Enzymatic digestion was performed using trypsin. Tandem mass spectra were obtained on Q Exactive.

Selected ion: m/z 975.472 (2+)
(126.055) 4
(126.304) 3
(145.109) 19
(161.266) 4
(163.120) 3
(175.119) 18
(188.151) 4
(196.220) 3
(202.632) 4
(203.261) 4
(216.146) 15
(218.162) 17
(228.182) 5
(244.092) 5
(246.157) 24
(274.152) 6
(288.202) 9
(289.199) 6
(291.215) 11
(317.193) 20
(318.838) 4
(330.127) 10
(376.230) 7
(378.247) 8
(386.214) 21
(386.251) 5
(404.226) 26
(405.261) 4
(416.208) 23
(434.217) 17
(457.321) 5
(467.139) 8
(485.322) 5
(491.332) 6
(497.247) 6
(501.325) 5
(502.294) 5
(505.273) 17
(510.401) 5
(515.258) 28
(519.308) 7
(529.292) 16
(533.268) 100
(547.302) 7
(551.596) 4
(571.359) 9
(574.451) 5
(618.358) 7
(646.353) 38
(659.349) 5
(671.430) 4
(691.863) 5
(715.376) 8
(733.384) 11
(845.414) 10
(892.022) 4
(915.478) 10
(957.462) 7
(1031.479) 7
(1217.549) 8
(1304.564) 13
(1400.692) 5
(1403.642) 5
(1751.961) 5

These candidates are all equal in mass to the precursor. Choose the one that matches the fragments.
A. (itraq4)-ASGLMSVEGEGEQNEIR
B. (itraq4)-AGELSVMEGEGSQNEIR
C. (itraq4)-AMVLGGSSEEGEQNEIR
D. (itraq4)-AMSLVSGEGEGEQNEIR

Choose D, (itraq4)-AMSLVSGEGEGEQNEIR. b and y ions matched in the spectrum: 6 for A, 4 for B, 5 for C and 11 for D.

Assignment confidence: high
Fragment annotation: y1 at 175.119, y2 at 288.202, y5 at 659.349, y7 at 845.414, y9 at 1031.479, y11 at 1217.549, y12 at 1304.564, y13 at 1403.642, b1 at 216.146, b3 at 434.217, b4 at 547.302, b3-H2O at 416.208, b4-H2O at 529.292, a1 at 188.151, a4 at 519.308, int GEG at 244.092, cleaved tag at 145.109